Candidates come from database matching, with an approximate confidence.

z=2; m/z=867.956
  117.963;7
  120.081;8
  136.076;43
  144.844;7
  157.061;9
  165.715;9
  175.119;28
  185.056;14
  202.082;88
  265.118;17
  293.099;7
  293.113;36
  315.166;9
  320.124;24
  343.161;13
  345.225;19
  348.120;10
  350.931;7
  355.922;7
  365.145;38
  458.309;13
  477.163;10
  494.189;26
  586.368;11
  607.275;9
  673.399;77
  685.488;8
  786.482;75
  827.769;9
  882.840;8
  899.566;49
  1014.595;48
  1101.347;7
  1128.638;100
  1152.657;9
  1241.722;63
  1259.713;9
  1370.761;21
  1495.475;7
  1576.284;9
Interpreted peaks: 175.119 y1+ +R | 345.225 y3+ +GI | 458.309 y4+ +L | 586.368 y5+ +Q | 673.399 y6+ +S | 786.482 y7+ +L | 899.566 y8+ +I | 1014.595 y9+ +D | 1128.638 y10+ +N | 1241.722 y11+ +L | 1370.761 y12+ +E | 202.082 b2+ +SN | 365.145 b3+ +Y | 494.189 b4+ +E | 607.275 b5+ +L | 185.056 b2-NH3+ | 348.120 b3-NH3+ | 477.163 b4-NH3+ | 265.118 int YE-CO | 293.113 int YE | 343.161 int LND | 136.076 immonium Y
Peptide call: SNYELNDILSQLGIR (99%)
Elemental formula: C75H123N21O26; Theoretical neutral mass: 1733.8948 Da; Intensity explained: 84%; Backbone bonds with an ion: 12 of 14

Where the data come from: Protease for the digest: trypsin. Instrument = Q Exactive.